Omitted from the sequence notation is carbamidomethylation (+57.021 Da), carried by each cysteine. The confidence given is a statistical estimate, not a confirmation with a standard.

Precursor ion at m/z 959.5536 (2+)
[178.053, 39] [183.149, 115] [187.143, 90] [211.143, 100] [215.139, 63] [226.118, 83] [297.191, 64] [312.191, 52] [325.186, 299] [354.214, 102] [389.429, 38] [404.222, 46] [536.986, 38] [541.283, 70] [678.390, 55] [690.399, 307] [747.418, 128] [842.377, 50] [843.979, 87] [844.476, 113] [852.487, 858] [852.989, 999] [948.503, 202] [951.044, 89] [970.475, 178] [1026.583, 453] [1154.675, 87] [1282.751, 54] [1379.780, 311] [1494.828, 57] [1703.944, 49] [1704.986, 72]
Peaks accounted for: 404.22 (y4), 541.28 (y5 +H), 1026.58 (y9), 1154.68 (y10 +K), 1282.75 (y11 +Q), 1379.78 (y12 +P), 690.40 (y12(2+)), 747.42 (y13(2+) +N), 1703.94 (y15 +PI), 852.49 (y15(2+)), 215.14 (b2 +TI), 312.19 (b3 +P), 843.98 (b15(2+)), 187.14 (a2), 951.04 (prec-NH3(2+)), 183.15 (internal-IP-CO), 211.14 (internal-IP), 226.12 (internal-PQ), 325.19 (internal-PIN), 354.21 (internal-PQK), 678.39 (internal-PINPQK), 844.48 (b15(2+) isotope), 852.99 (y15(2+) isotope)
Candidates: {"TIPINPQKPFKLHTAGR": "very high, 99%"}
Modified residues: none
Molecular formula: C88H144N26O22
Monoisotopic mass: 1917.0949 Da
Mass error: -1.1 ppm
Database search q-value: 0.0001
Observed mass: 1917.093 Da
Residues whose order the peaks leave open: T1-I2, P9-L12, T14-A15, G16-R17

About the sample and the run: Species in the dataset: Leishmania tarentolae and Trypanosoma cruzi cruzi. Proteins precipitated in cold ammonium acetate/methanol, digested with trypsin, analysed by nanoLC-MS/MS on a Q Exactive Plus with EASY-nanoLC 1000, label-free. Enzymatic digestion was performed using trypsin.